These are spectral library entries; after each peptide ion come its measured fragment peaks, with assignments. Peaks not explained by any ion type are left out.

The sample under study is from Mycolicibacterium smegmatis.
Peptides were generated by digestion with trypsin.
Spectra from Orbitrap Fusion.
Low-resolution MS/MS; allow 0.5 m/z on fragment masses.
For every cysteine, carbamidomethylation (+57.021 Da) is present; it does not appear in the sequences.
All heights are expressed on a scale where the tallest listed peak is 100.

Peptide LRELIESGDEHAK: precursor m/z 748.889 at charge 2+
129.15[48] (y1-H2O)
147.13[19] (y1)
200.14[13] (y2-H2O)
218.19[30] (y2)
253.21[16] (b2-NH3)
355.19[33] (y3)
399.28[10] (b3)
466.24[10] (y4-H2O)
484.29[26] (y4)
495.36[12] (b4-NH3)
640.51[100] (b11++)
676.03[54] (b12++)
739.77[25] (p-H2O++)
754.51[16] (b6)
985.49[11] (y9)
1013.57[79] (b9)
1014.63[28] (b9 isotope)
1114.61[18] (a10)
1142.63[97] (b10)
1143.64[27] (b10 isotope)
1279.58[11] (b11)
1280.71[11] (b11 isotope)
How sure: 0.99

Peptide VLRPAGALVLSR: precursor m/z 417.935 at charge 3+
157.06[46] (y1-H2O)
185.15[100] (a2)
213.11[16] (b2)
245.14[14] (y2-NH3)
262.18[23] (y2)
369.34[20] (b3)
375.22[55] (y3)
474.34[56] (y4)
577.10[8] (y11++)
587.49[10] (y5)
594.41[30] (b6)
665.47[40] (b7)
666.37[7] (b7 isotope)
778.49[12] (b8)
How sure: 0.99

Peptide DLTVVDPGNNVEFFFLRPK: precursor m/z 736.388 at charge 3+
120.24[6] (imm F)
129.12[5] (y1-H2O)
201.19[100] (a2)
229.16[37] (b2)
244.23[13] (y2)
312.19[60] (b3-H2O)
330.19[27] (b3)
383.25[24] (y3-NH3)
384.25[7] (y3-NH3 isotope)
400.32[12] (y3)
411.24[22] (b4-H2O)
513.39[12] (y4)
660.43[19] (y5)
706.12[5] (y11++)
782.88[57] (y13++)
807.58[17] (y6)
840.35[9] (y14++)
954.58[22] (y7)
955.59[14] (y7 isotope)
1083.66[38] (y8)
1084.75[19] (y8 isotope)
1182.71[12] (y9)
1183.76[6] (y9 isotope)
1296.77[7] (y10)
1297.76[6] (y10 isotope)
How sure: 0.99

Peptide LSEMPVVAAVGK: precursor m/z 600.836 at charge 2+
129.10[30] (y1-H2O)
147.12[28] (y1)
173.11[40] (a2)
183.17[51] (b2-H2O)
201.07[42] (b2)
286.14[34] (y3-NH3)
312.14[84] (b3-H2O)
330.17[38] (b3)
371.15[76] (y8++)
374.19[67] (y4)
445.15[23] (y5)
544.45[32] (y6 or y11++)
740.52[100] (y8)
741.45[36] (y8 isotope)
871.49[20] (y9)
1087.64[30] (y11)
How sure: 0.99